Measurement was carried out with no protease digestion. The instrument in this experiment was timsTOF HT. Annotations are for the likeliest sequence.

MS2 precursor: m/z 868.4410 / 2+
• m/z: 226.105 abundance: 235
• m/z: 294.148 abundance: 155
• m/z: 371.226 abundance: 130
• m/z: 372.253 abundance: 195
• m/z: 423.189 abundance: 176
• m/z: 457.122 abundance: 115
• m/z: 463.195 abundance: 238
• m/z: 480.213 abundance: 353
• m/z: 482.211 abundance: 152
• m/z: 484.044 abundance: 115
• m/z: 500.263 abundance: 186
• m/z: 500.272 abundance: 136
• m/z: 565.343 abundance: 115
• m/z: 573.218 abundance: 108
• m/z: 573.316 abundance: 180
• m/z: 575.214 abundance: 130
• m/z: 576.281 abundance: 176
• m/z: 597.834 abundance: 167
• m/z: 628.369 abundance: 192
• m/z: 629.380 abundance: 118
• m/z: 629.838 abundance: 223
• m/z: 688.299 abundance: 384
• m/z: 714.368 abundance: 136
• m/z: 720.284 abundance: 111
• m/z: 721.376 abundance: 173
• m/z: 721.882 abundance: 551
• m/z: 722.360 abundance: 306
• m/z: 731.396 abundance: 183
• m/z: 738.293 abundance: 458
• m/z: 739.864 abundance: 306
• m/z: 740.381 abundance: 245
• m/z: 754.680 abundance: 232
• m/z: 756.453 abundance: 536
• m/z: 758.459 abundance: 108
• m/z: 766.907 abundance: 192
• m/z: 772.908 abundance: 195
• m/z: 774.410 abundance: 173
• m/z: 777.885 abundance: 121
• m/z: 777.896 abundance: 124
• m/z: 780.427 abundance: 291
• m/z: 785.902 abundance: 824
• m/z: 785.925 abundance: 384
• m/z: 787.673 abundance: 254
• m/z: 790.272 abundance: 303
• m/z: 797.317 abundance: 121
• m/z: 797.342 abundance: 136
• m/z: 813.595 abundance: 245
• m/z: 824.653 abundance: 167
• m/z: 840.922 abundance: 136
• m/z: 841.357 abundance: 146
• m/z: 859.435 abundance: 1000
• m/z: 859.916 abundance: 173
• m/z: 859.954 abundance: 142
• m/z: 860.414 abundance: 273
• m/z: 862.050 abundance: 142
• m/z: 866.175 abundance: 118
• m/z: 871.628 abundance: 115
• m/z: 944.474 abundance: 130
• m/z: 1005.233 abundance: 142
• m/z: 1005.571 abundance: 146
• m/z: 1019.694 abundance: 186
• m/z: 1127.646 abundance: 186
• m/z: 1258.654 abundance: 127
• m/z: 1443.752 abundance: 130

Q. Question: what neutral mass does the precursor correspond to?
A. Using (m/z − 1.00728) × 2, the mass is 1734.867 Da.

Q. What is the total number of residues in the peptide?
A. Residue count: 14.

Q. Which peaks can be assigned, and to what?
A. y2 (294.148) | b3 (371.226) | y3 (423.189) | y4 (480.213) | b4 (500.272) | b5 (628.369) | y6-18 (720.284) | b12^2 (721.882) | y6 (738.293) | y12^2 (739.864) | b6 (756.453) | b13^2 (785.902) | precursor-18^2 (859.435) | precursor-17^2 (859.916) | precursor-17^2 M+1 (860.414) | b9 (1127.646)

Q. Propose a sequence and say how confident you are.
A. KEIEKKLEEEGEQF
Certainty: 99%

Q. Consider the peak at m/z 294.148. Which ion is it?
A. Peak at m/z 294.148, assigned y2: the last 2 residues (QF), charge 1+.